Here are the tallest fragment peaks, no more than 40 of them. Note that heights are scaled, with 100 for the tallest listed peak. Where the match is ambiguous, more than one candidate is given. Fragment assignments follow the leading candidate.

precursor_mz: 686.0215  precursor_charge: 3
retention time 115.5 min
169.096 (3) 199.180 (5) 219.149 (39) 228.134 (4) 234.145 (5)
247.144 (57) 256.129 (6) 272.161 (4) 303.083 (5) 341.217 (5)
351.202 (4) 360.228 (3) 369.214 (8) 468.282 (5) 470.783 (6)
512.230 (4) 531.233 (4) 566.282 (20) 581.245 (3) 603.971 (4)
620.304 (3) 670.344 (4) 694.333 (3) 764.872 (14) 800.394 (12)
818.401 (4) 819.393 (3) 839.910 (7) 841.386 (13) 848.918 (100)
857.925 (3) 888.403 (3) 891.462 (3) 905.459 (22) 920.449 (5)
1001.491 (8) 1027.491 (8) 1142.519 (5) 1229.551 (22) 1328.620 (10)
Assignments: 234.145 (y2 +SK), 1027.491 (y8), 1142.519 (y9 +D), 1229.551 (y10 +S), 1328.620 (y11 +V), 764.872 (y13++ +SL), 800.394 (y14++ +A), 848.918 (y15++ +P), 566.282 (y15+++), 905.459 (y16++ +I), 603.971 (y16+++), 247.144 (b2 +VF), 360.228 (b3 +I), 839.910 (y15-H2O++), 219.149 (a2), 169.096 (PA internal), 256.129 (PAS internal), 272.161 (ASL internal), 369.214 (IPAS internal), 468.282 (PASLV internal)
Sequence: VFIPASLVSDSYEK(cm)DLSK (likely, 65%)
Precursor neutral mass: 2055.043 Da

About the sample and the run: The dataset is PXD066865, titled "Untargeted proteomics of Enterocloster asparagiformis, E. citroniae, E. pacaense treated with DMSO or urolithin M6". Sample details: material: cell lysate; treatment: vehicle (DMSO); time: 4 h. Proteolytic enzyme: trypsin. Instrument of acquisition: Orbitrap Fusion.